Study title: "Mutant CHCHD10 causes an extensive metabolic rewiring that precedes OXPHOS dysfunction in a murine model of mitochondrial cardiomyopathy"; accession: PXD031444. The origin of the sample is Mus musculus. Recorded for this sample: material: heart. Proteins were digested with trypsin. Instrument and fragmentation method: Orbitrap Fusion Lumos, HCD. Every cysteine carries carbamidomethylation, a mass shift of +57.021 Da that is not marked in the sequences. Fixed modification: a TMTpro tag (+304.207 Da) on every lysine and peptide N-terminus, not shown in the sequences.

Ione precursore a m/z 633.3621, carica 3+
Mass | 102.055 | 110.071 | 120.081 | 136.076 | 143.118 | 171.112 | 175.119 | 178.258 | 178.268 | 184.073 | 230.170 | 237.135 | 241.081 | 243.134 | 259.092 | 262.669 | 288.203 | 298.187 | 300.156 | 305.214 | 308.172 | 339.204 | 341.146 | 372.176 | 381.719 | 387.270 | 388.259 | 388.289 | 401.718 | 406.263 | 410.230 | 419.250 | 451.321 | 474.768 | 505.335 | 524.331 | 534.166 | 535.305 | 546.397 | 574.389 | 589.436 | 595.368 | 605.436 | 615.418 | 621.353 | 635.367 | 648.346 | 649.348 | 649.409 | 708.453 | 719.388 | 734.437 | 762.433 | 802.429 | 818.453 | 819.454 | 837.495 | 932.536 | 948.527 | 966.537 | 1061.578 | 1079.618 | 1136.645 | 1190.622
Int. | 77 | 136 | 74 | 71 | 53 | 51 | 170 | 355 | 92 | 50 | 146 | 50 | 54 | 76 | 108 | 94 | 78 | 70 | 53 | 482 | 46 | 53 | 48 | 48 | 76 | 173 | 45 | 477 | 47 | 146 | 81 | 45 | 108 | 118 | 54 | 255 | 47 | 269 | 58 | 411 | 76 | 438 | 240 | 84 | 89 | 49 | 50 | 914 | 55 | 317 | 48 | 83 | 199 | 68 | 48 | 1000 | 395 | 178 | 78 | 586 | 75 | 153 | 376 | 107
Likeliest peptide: TENLGLEELAHVLR 0.99
Mods: only the fixed ones
Share of listed intensity explained: 72%
Cleavages seen: 13 of 13
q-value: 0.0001
Protein: Mitochondrial mRNA pseudouridine synthase Rpusd3 (Rpusd3, Q14AI6)
Location: 60-73
Species: Mus musculus
Observed mass: 1897.064 Da
Ion assignments: {"imm. E": 102.055, "imm. H": 110.071, "LG-CO internal": 143.118, "LG internal": 171.112, "y1": 175.119, "HV internal": 237.135, "EE-H2O internal": 241.081, "LE internal": 243.134, "EE internal": 259.092, "y4++": 262.669, "y2": 288.203, "y5++": 298.187, "GLE internal": 300.156, "intact tag": 305.214, "AHV internal": 308.172, "LEE internal": 372.176, "y3": 387.270, "b1": 406.263, "y7++": 419.250, "y8-H2O++": 474.768, "y4": 524.331, "b2": 535.305, "y5": 595.368, "a3": 621.353, "b3": 649.348, "y6": 708.453, "a4": 734.437, "b4": 762.433, "b5-NH3": 802.429, "b5": 819.454, "y7": 837.495, "b6": 932.536, "y8-H2O": 948.527, "y8": 966.537, "b7": 1061.578, "y9": 1079.618, "y10": 1136.645, "b8": 1190.622}